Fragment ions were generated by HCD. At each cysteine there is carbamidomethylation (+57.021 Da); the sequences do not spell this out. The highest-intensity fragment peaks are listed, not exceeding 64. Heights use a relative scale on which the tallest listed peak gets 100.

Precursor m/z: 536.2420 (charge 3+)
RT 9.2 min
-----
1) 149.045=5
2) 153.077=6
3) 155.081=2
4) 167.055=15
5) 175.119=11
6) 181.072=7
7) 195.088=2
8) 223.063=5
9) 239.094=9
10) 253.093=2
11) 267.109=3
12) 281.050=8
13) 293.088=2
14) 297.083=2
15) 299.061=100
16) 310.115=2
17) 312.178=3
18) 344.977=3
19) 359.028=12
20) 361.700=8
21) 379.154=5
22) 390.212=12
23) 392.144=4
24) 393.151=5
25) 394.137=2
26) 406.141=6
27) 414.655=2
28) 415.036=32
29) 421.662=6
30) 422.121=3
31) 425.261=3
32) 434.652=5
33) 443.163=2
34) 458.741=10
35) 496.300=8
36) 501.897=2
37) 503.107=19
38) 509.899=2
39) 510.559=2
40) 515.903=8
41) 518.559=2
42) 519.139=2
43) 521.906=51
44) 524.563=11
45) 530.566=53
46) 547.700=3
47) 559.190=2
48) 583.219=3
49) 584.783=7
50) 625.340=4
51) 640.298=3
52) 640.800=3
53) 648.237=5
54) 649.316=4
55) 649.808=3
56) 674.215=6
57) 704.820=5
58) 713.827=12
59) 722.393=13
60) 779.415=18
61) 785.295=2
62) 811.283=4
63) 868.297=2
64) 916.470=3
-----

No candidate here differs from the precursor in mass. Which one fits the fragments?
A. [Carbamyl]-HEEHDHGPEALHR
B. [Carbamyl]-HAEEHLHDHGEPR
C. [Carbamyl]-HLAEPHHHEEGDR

Candidate A, [Carbamyl]-HEEHDHGPEALHR. b and y ions that find a matching peak: 17 for A, 3 for B and 3 for C.

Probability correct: 0.99
Fragment ions:
- y(1), 175.12
- y(2), 312.18
- y(3), 425.26
- y(4), 496.30
- y(5), 625.34
- y(6), 722.39
- y(6) 2+, 361.70
- y(7), 779.42
- y(7) 2+, 390.21
- y(8), 916.47
- y(8) 2+, 458.74
- y(10) 2+, 584.78
- y(12) 2+, 713.83
- b(1), 181.07
- b(2), 310.12
- b(6) 2+, 414.66
- b(7) 2+, 443.16
- y(11)-H2O 2+, 640.30
- y(12)-H2O 2+, 704.82
- a(1), 153.08
- parent-NH3 3+, 530.57
- y(11)-H2O 2+ 13C, 640.80